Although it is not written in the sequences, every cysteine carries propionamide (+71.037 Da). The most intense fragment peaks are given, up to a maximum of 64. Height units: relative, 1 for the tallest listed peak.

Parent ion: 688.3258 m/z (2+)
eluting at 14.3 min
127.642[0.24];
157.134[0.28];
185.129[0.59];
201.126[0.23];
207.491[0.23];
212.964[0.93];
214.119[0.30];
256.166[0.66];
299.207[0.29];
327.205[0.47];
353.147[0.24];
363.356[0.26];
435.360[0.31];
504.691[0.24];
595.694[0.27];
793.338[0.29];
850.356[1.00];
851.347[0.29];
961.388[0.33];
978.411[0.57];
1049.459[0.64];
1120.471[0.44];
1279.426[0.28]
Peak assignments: 157.134 -> a2; 185.129 -> b2; 214.119 -> internal-AAA; 256.166 -> b3; 299.207 -> a4; 327.205 -> b4; 793.338 -> y7; 850.356 -> y8; 961.388 -> y9-NH3; 978.411 -> y9; 1049.459 -> y10; 1120.471 -> y11
Leading candidate: LAAAAQGEEESGSR
P(correct): 90%
Runners-up: none close
Error: -0.4 ppm | Intensity explained: 62% | Bonds covered: 6 of 13 | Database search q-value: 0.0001 | Taxon: Bos taurus | Neutral mass: 1374.637 Da | Stretches of unproven order: L1-A2, E8-R14

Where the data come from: Species: Bos taurus. Recorded for this sample: strain: German Holstein; material: kidney cortex and medulla; medium: total mixed ration, 15% crude protein. Proteolytic enzyme: trypsin. The data come from Q Exactive HF.